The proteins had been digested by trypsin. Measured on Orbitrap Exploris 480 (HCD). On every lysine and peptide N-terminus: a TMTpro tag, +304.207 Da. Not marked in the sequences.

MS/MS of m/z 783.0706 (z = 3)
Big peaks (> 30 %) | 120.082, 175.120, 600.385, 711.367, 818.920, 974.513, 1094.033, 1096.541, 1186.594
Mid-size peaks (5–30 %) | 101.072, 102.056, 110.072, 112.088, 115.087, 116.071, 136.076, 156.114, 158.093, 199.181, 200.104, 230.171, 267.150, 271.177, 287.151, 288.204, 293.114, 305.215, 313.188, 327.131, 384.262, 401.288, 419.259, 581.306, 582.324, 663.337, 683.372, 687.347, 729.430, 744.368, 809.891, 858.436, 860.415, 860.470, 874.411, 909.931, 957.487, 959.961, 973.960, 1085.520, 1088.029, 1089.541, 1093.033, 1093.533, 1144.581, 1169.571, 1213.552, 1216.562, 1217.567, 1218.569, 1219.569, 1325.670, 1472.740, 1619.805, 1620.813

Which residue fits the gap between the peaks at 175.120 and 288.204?
Spacing 113.084 -> leucine or isoleucine (L/I), residue mass 113.084.

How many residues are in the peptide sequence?
Number of residues: 16.

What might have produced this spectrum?
NYEFFRPDNMEAQLIR (99%)

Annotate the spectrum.
y1 at 175.120; y2 at 288.204; y3 at 401.288; y5 at 600.385; y6 at 729.430; y7 at 860.470; y8 at 974.513; y9 at 1089.541; y10 at 1186.594; y13^2 at 818.920; b1 at 419.259; b2 at 582.324; b3 at 711.367; b4 at 858.436; b6^2 at 581.306; b8^2 at 687.347; b9^2 at 744.368; b10^2 at 809.891; b11^2 at 874.411; b12^2 at 909.931; b13^2 at 973.960; y1-NH3 at 158.093; y2-NH3 at 271.177; y3-NH3 at 384.262; y8-NH3 at 957.487; y10-NH3 at 1169.571; y11-NH3 at 1325.670; y11-NH3^2 at 663.337; y12-NH3 at 1472.740; y13-NH3 at 1619.805; b6-NH3 at 1144.581; a3 at 683.372; internal AQ at 200.104; internal YE at 293.114; internal AQL at 313.188; internal PDN at 327.131; immonium Q at 101.072; immonium E at 102.056; immonium R-NH3 at 112.088; immonium F at 120.082; immonium Y at 136.076; cleaved tag at 305.215; y13-NH3 isotope at 1620.813

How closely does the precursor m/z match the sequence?
Calculated m/z 783.0657 implies an error of +6.3 ppm.

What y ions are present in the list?
y1, y2, y3, y5, y6, y7, y8, y9, y10 and y13.